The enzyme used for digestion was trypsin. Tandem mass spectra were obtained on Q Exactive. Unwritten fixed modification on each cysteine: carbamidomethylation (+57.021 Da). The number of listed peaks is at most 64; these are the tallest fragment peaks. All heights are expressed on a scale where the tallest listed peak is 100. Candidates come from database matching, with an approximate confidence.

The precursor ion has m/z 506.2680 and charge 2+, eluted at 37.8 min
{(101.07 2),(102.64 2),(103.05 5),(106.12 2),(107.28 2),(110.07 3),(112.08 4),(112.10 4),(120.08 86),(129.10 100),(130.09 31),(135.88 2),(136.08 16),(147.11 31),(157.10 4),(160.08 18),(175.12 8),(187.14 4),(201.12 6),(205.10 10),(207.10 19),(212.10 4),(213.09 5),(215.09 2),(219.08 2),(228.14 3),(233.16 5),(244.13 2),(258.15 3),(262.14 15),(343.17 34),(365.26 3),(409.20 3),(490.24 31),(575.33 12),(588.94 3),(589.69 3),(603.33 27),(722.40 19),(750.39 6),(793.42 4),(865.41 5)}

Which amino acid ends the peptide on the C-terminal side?
K, that is, lysine.

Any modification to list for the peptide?
No, there is none to report.

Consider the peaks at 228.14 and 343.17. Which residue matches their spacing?
Measured gap 115.03 versus residue mass 115.03: a match to aspartate (D).

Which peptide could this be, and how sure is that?
RADFLFDK [near certain]

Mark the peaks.
y1: 147.11
y2: 262.14
y3: 409.20
b2: 228.14
b3: 343.17
b4: 490.24
b5: 603.33
b6: 750.39
b7: 865.41
y1-18: 129.10
y1-17: 130.09
y2-18: 244.13
a5: 575.33
a6: 722.40
imm F: 120.08

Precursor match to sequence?
Calculated m/z: 506.2665; error: +2.9 ppm.

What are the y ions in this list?
y1, y2 and y3.